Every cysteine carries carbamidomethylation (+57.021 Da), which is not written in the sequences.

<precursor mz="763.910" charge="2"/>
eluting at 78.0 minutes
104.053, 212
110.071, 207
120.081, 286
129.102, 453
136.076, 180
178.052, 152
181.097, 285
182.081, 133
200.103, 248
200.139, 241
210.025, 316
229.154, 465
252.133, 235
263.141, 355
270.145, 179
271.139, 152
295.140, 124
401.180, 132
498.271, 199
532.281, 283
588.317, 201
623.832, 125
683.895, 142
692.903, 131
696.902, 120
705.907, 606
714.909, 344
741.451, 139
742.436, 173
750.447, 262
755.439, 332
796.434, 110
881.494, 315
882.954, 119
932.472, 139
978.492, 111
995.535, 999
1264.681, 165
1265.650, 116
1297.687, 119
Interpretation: AQAVGRNIANPTAML, probability 0.90
Mods: none
Formula: C64H111N21O20S
Calculated mass: 1525.8035 Da
Matched intensity: 38%
Backbone bonds with an ion: 5 of 14
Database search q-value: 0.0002
Species: Homo sapiens
Precursor neutral mass: 1525.805 Da
What each peak is:
104.053, 212 [M immonium]
110.071, 207 [unassigned]
120.081, 286 [unassigned]
129.102, 453 [unassigned]
136.076, 180 [unassigned]
178.052, 152 [unassigned]
181.097, 285 [unassigned]
182.081, 133 [unassigned]
200.103, 248 [b2]
200.139, 241 [unassigned]
210.025, 316 [unassigned]
229.154, 465 [unassigned]
252.133, 235 [PTA-H2O internal]
263.141, 355 [y2]
270.145, 179 [PTA internal]
271.139, 152 [b3]
295.140, 124 [unassigned]
401.180, 132 [unassigned]
498.271, 199 [b10++]
532.281, 283 [y5]
588.317, 201 [b12-H2O++]
623.832, 125 [b13-H2O++]
683.895, 142 [unassigned]
692.903, 131 [unassigned]
696.902, 120 [unassigned]
705.907, 606 [unassigned]
714.909, 344 [unassigned]
741.451, 139 [unassigned]
742.436, 173 [unassigned]
750.447, 262 [unassigned]
755.439, 332 [unassigned]
796.434, 110 [unassigned]
881.494, 315 [b9]
882.954, 119 [unassigned]
932.472, 139 [unassigned]
978.492, 111 [unassigned]
995.535, 999 [b10]
1264.681, 165 [b13]
1265.650, 116 [unassigned]
1297.687, 119 [unassigned]

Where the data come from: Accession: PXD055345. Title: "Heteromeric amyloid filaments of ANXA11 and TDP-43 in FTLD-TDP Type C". Sample from Homo sapiens. Conditions of this sample: material: prefrontal cortex, sarkosyl-insoluble filament extract; clinical group: FTLD-TDP type C; extract: sarkosyl-insoluble, chymotrypsin digest; fraction: 4. The proteins underwent chymotrypsin digestion. Acquisition details: instrument Q Exactive Plus, fragmentation HCD.